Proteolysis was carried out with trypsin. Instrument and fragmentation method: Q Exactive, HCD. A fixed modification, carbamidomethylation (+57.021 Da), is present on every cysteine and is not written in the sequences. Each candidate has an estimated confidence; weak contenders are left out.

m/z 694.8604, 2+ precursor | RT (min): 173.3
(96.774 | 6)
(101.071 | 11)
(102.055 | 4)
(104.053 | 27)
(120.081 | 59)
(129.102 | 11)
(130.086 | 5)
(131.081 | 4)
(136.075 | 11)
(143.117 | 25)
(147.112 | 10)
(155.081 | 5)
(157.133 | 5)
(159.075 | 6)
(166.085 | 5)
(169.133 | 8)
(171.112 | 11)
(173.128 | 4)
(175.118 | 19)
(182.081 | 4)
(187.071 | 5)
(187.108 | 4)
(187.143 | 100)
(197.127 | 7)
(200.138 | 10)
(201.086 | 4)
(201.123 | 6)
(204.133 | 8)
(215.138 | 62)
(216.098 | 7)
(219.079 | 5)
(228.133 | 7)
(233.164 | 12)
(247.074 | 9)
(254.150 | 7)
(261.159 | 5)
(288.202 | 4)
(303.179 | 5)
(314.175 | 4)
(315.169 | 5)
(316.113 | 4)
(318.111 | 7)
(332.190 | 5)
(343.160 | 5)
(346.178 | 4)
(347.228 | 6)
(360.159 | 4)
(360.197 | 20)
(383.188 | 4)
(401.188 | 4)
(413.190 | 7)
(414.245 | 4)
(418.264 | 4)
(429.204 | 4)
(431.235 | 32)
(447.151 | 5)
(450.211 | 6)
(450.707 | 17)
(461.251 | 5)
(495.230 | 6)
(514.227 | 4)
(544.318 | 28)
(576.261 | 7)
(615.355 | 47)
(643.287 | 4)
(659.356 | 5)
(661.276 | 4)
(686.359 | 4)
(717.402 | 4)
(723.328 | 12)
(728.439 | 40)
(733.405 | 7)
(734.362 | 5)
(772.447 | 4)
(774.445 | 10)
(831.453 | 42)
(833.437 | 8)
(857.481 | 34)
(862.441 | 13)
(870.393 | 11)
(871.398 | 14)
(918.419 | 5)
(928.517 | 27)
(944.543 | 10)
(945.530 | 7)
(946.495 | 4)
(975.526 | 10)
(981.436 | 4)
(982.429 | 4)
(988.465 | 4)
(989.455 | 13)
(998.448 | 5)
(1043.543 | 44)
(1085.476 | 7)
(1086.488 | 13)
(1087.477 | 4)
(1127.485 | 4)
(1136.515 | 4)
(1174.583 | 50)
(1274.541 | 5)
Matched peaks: y1 at 175.118, y2 at 303.179, y3 at 360.197, y4 at 431.235, y5 at 544.318, y6 at 615.355, y7 at 728.439, y8 at 857.481, y9 at 928.517, y10 at 1043.543, y11 at 1174.583, b2 at 215.138, b3 at 346.178, b2-H2O at 197.127, b5-H2O at 514.227, a2 at 187.143, internal DA-CO at 159.075, internal DA at 187.071, internal AE at 201.086, internal MD-CO at 219.079, internal MD at 247.074, internal DAE at 316.113, internal MDA at 318.111, internal LMD at 360.159, internal MDAE at 447.151, Imm-Q at 101.071, Imm-E at 102.055, Imm-M at 104.053
Leading candidate: TLMDAELALAGQR, probability 99%
PTMs: none
Formula: C58H101N17O20S
Theoretical neutral mass: 1387.7129 Da
Precursor mass error: -4.8 ppm
Bonds covered: 11 of 12
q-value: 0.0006
Stretches of unproven order: T1-L2
Looks chimeric with: LGMSQFFDEQGK (2+), giving y1 at 147.112, b2 at 171.112, y2 at 204.133, y3 at 332.190, y5 at 576.261, y6 at 723.328, y7 at 870.393, y8 at 998.448